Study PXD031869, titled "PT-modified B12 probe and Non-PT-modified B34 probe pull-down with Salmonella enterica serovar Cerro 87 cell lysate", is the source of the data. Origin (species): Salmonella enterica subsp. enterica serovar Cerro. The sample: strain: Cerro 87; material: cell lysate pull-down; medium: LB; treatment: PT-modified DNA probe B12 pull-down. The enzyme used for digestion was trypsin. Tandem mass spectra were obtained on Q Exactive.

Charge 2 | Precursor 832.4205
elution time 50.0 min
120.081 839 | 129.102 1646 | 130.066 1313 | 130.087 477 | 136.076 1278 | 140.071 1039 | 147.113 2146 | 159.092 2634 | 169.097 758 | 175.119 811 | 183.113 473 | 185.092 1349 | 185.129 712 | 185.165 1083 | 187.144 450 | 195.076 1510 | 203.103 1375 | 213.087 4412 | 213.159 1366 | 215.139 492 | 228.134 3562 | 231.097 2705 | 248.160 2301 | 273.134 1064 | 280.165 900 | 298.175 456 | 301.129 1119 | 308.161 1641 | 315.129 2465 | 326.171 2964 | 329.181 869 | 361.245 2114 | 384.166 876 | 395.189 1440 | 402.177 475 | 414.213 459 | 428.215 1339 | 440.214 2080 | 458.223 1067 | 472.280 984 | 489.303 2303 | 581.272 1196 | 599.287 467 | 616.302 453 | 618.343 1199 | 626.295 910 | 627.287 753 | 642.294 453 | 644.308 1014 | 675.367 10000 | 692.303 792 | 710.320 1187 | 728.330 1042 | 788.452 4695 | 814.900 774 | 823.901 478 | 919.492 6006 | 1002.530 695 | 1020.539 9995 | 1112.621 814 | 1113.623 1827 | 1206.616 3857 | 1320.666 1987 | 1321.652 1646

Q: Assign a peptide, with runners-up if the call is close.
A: ETLNWTMIGEQLTK (high)

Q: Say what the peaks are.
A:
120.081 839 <?> | 129.102 1646 <y1-H2O> | 130.066 1313 <?> | 130.087 477 <y1-NH3> | 136.076 1278 <?> | 140.071 1039 <?> | 147.113 2146 <y1> | 159.092 2634 <immonium W> | 169.097 758 <?> | 175.119 811 <?> | 183.113 473 <?> | 185.092 1349 <?> | 185.129 712 <?> | 185.165 1083 <?> | 187.144 450 <internal-TL-CO> | 195.076 1510 <?> | 203.103 1375 <a2> | 213.087 4412 <b2-H2O> | 213.159 1366 <?> | 215.139 492 <internal-TL> | 228.134 3562 <internal-LN> | 231.097 2705 <b2> | 248.160 2301 <y2> | 273.134 1064 <internal-NW-CO> | 280.165 900 <?> | 298.175 456 <?> | 301.129 1119 <internal-NW> | 308.161 1641 <?> | 315.129 2465 <internal-GEQ> | 326.171 2964 <b3-H2O> | 329.181 869 <internal-TLN> | 361.245 2114 <y3> | 384.166 876 <internal-NWT-H2O> | 395.189 1440 <?> | 402.177 475 <internal-NWT> | 414.213 459 <internal-LNW> | 428.215 1339 <internal-IGEQ> | 440.214 2080 <b4-H2O> | 458.223 1067 <b4> | 472.280 984 <y4-NH3> | 489.303 2303 <y4> | 581.272 1196 <?> | 599.287 467 <?> | 616.302 453 <?> | 618.343 1199 <y5> | 626.295 910 <b5-H2O> | 627.287 753 <?> | 642.294 453 <?> | 644.308 1014 <b5> | 675.367 10000 <y6> | 692.303 792 <?> | 710.320 1187 <?> | 728.330 1042 <b6-NH3> | 788.452 4695 <y7> | 814.900 774 <?> | 823.901 478 <parent-NH3^2> | 919.492 6006 <y8> | 1002.530 695 <y9-H2O> | 1020.539 9995 <y9> | 1112.621 814 <?> | 1113.623 1827 <?> | 1206.616 3857 <y10> | 1320.666 1987 <y11> | 1321.652 1646 <?>

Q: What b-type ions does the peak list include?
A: b2, b4 and b5.